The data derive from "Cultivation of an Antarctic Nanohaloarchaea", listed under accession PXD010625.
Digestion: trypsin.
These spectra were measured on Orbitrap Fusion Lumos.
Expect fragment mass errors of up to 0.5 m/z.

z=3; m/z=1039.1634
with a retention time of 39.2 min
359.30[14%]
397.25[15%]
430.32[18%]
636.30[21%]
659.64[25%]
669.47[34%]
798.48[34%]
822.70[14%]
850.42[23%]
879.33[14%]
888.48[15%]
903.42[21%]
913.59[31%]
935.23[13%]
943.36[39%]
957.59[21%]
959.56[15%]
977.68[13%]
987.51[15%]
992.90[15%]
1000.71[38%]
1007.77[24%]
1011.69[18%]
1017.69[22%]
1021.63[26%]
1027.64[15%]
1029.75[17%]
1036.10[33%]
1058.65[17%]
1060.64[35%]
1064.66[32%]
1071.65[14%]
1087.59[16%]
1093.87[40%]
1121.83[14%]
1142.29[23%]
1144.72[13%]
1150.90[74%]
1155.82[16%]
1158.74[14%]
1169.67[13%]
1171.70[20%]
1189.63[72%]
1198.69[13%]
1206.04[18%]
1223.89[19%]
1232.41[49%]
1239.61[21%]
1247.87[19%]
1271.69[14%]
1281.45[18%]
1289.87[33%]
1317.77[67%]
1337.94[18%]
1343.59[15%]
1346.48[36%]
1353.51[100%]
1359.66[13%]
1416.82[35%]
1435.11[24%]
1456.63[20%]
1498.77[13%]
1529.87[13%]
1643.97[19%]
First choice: GM(ox)GYNNYNDADGALNLVKEFDEPAAAVIK
Chance of being right: 99%
Modifications: oxidation on M2; Mass error: +2.5 ppm; Explained intensity: 52%; Bond coverage: 19 of 28; Residues whose order the peaks leave open: G1-M2, G3-Y4, G12-A13, N15-L16, P23-A25, V27-K29
Interpreted peaks: 1150.90: y22^2; 1189.63: y11; 1317.77: y12; 1232.41: y23^2; 1093.87: y21^2; 943.36: y18^2; 1000.71: y19^2; 1346.48: y25^2; 1416.82: y13; 1060.64: y10; 798.48: y8; 669.47: y7; 1036.10: y20^2; 913.59: y9; 659.64: y12^2; 850.42: b16^2; 1456.63: y27^2; 1171.70: y11-18; 1643.97: y15; 430.32: y4; 1343.59: b25^2; 359.30: y3; 879.33: y16^2; 822.70: y15^2; 1529.87: y14 or y28^2; 1359.66: b13